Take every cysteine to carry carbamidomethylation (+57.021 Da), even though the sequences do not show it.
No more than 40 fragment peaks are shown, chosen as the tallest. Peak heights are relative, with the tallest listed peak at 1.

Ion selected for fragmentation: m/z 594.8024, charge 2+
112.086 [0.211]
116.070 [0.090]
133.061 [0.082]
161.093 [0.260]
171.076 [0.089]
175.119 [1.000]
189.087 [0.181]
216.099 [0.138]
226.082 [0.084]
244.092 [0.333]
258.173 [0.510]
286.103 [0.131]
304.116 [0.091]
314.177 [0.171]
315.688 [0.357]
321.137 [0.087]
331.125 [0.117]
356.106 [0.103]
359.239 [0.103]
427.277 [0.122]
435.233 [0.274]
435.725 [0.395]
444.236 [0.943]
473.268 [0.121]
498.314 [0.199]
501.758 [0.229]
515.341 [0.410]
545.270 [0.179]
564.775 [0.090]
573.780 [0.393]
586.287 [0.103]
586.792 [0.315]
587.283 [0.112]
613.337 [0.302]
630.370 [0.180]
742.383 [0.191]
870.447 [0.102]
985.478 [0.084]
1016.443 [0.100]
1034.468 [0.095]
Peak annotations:
175.12  y(1)
515.34  y(4)
630.37  y(5)
315.69  y(5)²⁺
244.09  b(2)
331.13  b(3)
427.28  y(3)-NH3
498.31  y(4)-NH3
613.34  y(5)-NH3
226.08  b(2)-H2O
216.10  a(2)
586.29  parent-NH3²⁺
112.09  R-NH3 immonium
Best match: NESLDDALRR (0.99)
Error: +0.7 ppm
Matched intensity: 39%
Bonds covered: 5 of 9
Organism: Streptococcus pneumoniae
Residues whose order the peaks leave open: N1-E2, L4-D5, A7-R9

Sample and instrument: Source organism: Streptococcus pneumoniae TIGR4. Sample details: strain: TIGR4; material: purified 70S ribosome; genotype: wild type; extract: in-gel trypsin digest, three gel slices. Protein cleavage by trypsin. MS/MS acquired on Q Exactive HF.